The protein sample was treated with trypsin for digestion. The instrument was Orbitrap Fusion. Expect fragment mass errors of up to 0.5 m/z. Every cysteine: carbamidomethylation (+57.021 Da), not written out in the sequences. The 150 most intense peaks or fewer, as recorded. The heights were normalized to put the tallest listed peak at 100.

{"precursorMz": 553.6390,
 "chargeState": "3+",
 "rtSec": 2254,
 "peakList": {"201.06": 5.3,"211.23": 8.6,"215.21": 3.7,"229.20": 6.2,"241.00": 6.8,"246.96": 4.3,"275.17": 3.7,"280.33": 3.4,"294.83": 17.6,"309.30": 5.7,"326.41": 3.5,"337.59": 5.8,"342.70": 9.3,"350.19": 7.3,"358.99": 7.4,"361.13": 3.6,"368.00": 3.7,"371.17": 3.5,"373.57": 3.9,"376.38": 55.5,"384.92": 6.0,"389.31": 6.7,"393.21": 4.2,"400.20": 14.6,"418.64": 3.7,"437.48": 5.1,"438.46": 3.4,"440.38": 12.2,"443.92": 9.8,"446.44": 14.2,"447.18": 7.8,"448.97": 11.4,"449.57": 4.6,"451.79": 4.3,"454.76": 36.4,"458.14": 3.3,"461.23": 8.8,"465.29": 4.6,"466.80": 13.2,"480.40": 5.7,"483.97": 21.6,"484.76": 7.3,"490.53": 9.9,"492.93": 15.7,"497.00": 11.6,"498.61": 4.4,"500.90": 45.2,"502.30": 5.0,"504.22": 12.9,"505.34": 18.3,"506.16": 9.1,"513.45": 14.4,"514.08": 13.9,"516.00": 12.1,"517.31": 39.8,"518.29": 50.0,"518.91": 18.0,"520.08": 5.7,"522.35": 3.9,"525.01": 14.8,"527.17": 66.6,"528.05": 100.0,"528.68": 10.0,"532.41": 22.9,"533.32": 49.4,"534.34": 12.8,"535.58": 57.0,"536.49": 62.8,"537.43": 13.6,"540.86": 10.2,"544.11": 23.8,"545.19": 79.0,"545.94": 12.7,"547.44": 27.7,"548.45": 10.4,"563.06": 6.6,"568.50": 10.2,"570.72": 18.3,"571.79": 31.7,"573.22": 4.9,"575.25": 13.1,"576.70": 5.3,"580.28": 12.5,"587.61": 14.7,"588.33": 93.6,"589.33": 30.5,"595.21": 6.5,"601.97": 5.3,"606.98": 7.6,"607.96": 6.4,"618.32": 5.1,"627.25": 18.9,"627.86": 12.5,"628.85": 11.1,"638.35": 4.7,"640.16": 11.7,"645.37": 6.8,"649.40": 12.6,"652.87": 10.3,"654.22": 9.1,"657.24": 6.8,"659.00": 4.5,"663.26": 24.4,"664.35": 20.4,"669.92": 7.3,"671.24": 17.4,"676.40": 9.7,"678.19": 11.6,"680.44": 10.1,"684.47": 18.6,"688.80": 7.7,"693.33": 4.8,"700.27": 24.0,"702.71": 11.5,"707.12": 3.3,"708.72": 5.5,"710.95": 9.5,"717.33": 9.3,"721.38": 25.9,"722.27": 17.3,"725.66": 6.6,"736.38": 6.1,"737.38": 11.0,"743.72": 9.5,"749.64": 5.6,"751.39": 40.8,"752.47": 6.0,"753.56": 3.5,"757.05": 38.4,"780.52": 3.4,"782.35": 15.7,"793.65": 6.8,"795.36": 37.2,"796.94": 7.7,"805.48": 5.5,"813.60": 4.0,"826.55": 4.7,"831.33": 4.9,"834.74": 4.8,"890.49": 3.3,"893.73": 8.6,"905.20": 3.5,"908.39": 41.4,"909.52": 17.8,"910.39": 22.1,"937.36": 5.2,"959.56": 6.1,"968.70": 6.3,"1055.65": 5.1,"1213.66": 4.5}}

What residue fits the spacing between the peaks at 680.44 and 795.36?
The gap amounts to 114.92; the matching residue is aspartate (D) at residue mass 115.03.

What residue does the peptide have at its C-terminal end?
K, that is, lysine.

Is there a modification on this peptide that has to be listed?
Nope.

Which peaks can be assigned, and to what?
517.31 -> y_5, 588.33 -> y_6 +A, 294.83 -> y_6²⁺, 751.39 -> y_7 +Y, 376.38 -> y_7²⁺, 490.53 -> y_9²⁺ +DL, 211.23 -> b_2 +LP, 680.44 -> b_6, 795.36 -> b_7 +D, 908.39 -> b_8 +L, 454.76 -> b_8²⁺, 536.49 -> b_9²⁺ +Y, 571.79 -> b_10²⁺ +A, 1213.66 -> b_11 +A, 721.38 -> b_13²⁺ +DL, 757.05 -> b_14²⁺ +A, 533.32 -> b_5-H2O, 890.49 -> b_8-H2O, 589.33 -> y_6 13C, 752.47 -> y_7 13C, 909.52 -> b_8 13C

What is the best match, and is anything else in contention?
LPQVLEDLYAADLAK 99%